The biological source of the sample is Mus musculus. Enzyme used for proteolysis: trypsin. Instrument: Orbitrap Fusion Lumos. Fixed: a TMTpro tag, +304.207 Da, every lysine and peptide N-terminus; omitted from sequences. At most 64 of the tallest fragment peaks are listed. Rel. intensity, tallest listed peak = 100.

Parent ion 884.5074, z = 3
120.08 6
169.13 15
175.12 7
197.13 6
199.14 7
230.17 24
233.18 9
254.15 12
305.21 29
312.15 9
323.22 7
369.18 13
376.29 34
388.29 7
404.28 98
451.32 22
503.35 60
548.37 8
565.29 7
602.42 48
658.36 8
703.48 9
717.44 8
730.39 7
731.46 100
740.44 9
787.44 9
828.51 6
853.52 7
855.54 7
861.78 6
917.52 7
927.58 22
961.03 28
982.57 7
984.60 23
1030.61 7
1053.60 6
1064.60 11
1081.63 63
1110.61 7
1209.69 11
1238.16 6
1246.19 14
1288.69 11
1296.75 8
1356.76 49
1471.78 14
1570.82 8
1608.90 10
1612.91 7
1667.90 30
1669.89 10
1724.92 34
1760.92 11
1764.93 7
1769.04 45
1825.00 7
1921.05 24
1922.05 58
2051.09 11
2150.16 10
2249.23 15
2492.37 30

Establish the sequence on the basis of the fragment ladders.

The precursor is at m/z 884.5074, its charge is 3+, and its neutral mass is 2650.500 Da.

Start at 19.018 (water plus a proton) and follow the y series from the C-terminus:
y1 451.32: +432.30 = K(+304.21)
y(n) 855.54: +404.22 = a stretch of undetermined residues
y(n) 1081.63: +226.09 = possibly E + P
y(n) 1209.69: +128.06 = Q
y(n) 1356.76: +147.07 = F
y(n) 1471.78: +115.02 = D
y(n) 1724.92: +253.14 = possibly P + R
y(n) 1921.05: +196.13 = possibly P + V
Subtracting the last y ion from MH+: 730.46 = a stretch of undetermined residues

The b-ion series, read from the N-terminus, with a start of 1.007 (one proton):
b1 404.28: +403.27 = V with the terminal +304.21
b2 503.35: +99.07 = V
b3 602.42: +99.07 = V
b4 731.46: +129.04 = E
b5 828.51: +97.05 = P
b6 927.58: +99.07 = V
b7 984.60: +57.02 = G

From b 984.60, y 1471.78 and the neutral mass: 196.13 = possibly P + V

Reading, N- to C-terminus: VVVEPVG(196.13 Da)DFQ(226.09 Da)(404.22 Da)K (unresolved stretches are given as masses).

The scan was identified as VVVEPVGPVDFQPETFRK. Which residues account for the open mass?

PV accounts for the 196.13 gap (calc. 196.121).
PE accounts for the 226.09 gap (calc. 226.095).
TFR accounts for the 404.22 gap (calc. 404.217).
The whole peptide comes to 2650.498 Da, against 2650.500 measured.

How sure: 99%
Fragment ions: 120.08 [imm(F)] | 169.13 [int PV-CO] | 197.13 [int PV] | 199.14 [int VV] | 254.15 [int PVG] | 305.21 [intact tag] | 312.15 [int PVD] | 369.18 [int GPVD] | 376.29 [a1] | 404.28 [b1] | 451.32 [y1] | 503.35 [b2] | 565.29 [int PVGPVD] | 602.42 [b3] | 731.46 [b4] | 828.51 [b5] | 855.54 [y4] | 927.58 [b6] | 961.03 [y14²⁺] | 984.60 [b7] | 1064.60 [y6-NH3] | 1081.63 [y6] | 1209.69 [y7] | 1356.76 [y8] | 1471.78 [y9] | 1724.92 [y12] | 1921.05 [y14]